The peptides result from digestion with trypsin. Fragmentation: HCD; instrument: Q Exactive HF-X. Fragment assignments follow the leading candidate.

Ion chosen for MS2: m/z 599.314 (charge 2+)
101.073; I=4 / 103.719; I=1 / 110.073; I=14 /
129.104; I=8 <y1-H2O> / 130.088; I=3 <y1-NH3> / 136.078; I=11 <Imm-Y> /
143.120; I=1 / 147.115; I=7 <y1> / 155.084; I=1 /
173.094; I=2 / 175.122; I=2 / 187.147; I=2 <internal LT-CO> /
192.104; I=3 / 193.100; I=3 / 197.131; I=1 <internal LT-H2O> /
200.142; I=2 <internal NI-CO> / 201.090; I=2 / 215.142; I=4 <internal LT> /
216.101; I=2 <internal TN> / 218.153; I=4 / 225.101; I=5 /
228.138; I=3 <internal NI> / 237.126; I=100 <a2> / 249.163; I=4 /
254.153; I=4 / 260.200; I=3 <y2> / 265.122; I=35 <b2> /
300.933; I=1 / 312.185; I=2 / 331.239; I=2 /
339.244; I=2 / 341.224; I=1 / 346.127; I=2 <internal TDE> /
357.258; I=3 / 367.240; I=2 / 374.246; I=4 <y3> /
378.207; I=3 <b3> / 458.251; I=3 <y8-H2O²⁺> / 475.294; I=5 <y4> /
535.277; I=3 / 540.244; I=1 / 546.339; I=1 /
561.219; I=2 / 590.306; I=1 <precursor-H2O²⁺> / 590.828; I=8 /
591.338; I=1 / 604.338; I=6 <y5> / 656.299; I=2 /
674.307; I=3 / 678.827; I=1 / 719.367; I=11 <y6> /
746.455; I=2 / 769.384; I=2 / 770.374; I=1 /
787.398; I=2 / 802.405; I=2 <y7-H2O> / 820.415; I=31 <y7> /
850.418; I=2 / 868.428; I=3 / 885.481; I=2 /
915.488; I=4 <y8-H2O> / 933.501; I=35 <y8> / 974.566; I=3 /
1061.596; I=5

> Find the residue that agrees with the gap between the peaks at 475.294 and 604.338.
Observed 129.044, residue mass 129.043, matched to glutamate (E).

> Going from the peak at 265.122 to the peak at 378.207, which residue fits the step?
Taking the difference yields 113.085, in agreement with leucine or isoleucine (L/I), residue mass 113.084.

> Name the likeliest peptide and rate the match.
{"TYLTDETNIK": "99%"}
Apparently also in the isolation window: HSDLSISQIAK (2+, m/z 599.83): y2 218.15, b2 225.10, y3 331.24, y7 746.46, b8 868.43, y9 974.57, y10 1061.60